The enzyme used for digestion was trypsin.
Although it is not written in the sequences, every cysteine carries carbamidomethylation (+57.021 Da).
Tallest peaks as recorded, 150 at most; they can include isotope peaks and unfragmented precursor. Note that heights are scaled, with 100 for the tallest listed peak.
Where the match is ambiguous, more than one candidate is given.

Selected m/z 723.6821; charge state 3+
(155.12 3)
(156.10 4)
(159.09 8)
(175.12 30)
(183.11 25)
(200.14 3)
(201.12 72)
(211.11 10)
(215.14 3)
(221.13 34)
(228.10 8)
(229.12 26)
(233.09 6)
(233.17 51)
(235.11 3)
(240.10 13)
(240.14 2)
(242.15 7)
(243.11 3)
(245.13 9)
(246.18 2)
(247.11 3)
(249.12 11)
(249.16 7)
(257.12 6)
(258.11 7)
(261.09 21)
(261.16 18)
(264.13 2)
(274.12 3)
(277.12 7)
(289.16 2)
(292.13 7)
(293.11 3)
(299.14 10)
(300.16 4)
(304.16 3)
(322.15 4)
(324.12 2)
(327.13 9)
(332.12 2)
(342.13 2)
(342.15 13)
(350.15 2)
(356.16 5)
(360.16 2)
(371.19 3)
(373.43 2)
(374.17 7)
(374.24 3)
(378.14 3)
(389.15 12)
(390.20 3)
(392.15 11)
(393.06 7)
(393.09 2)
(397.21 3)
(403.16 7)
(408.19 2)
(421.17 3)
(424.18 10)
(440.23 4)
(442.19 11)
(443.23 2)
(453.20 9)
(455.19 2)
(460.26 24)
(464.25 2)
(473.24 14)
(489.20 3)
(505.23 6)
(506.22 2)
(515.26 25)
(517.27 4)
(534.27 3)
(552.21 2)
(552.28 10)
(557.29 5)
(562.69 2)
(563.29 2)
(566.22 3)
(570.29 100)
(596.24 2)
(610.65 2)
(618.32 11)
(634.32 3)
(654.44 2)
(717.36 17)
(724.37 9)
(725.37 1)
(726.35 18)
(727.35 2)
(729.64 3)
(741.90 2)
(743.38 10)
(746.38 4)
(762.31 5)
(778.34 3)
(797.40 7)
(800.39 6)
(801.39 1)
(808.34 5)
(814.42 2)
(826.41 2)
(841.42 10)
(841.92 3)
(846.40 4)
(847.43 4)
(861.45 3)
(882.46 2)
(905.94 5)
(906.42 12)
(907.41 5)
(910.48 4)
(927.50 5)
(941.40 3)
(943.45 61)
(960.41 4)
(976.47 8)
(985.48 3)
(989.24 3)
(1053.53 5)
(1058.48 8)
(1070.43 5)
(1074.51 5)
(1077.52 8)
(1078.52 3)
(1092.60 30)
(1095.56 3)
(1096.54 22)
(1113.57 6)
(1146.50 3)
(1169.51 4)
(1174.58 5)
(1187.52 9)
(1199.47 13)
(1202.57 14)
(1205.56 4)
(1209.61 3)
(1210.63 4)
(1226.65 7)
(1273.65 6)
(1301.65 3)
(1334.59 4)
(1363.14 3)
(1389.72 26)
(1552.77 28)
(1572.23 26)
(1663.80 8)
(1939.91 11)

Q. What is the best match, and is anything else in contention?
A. EVMEQYYIGEIAPADRER
Confidence: 99%

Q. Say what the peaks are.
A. y1 = 175.12, a2 = 201.12, b2-H2O = 211.11, b2 = 229.12, APA internal = 240.14, IGE internal = 300.16, y2 = 304.16, b3-H2O = 342.15, b3 = 360.16, GEIA internal = 371.19, MEQ internal = 389.15, EQY-H2O internal = 403.16, EQY internal = 421.17, PADR internal = 440.23, y3-NH3 = 443.23, QYY internal = 455.19, y3 = 460.26, y8^2+ = 464.25, b4 = 489.20, MEQY internal = 552.21, y10^2+ = 557.29, y6-NH3 = 726.35, y6-NH3 isotope = 727.35, y6 = 743.38, b6-H2O = 762.31, y7-NH3 = 797.40, y7 = 814.42, y8-NH3 = 910.48, y8 = 927.50, y10-H2O = 1095.56, y10-NH3 = 1096.54, y10 = 1113.57, y11-NH3 = 1209.61, y11 = 1226.65, y12 = 1389.72, y13 = 1552.77, y14-NH3 = 1663.80
Further peaks fit a co-eluting peptide: LFEDPEFPPNDK (2+, m/z 724.34): b2 = 261.16, b3 = 390.20, y4 = 473.24, b4 = 505.23, y5 = 570.29, y6 = 717.36, y7 = 846.40, y8 = 943.45, y9 = 1058.48, y10 = 1187.52, y11 = 1334.59